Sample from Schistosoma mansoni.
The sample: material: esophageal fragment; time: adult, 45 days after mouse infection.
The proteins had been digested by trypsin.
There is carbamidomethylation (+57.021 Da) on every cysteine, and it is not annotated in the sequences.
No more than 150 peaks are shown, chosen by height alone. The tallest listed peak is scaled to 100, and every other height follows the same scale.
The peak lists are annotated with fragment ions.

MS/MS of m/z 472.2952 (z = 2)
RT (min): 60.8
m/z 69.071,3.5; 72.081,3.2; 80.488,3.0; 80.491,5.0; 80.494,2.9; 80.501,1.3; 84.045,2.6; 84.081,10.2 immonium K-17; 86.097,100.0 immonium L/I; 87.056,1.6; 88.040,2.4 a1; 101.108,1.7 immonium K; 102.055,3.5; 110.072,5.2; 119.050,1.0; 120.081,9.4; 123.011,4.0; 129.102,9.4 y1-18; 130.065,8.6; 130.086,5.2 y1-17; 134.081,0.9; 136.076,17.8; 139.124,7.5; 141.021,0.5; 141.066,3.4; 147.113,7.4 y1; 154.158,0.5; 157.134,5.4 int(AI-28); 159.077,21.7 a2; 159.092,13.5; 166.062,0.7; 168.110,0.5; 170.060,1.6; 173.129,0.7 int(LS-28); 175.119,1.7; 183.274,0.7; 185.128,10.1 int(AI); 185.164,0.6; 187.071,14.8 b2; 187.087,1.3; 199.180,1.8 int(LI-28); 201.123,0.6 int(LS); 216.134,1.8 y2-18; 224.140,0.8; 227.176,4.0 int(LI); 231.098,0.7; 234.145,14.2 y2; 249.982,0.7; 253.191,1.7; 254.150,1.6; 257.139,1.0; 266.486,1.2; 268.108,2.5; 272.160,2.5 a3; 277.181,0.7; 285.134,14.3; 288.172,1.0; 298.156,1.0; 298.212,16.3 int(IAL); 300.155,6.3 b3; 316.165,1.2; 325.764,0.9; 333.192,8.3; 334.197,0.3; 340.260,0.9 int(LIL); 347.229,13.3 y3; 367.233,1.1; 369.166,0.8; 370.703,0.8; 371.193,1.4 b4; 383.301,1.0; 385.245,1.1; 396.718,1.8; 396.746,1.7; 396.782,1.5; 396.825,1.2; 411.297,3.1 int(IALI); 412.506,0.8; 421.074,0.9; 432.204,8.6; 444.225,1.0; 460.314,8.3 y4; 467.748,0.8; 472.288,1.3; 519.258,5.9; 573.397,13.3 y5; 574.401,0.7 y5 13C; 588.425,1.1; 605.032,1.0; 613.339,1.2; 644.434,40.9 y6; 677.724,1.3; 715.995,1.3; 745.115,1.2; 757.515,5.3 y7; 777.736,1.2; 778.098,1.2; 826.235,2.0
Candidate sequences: {"DAIALILSK": 0.99}
Precursor error: +0.9 ppm | Bonds covered: 7 of 8 | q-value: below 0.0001 | Protein's organism: Schistosoma mansoni | Measured neutral mass: 942.576 Da | Residues the ladder does not order: D1-A2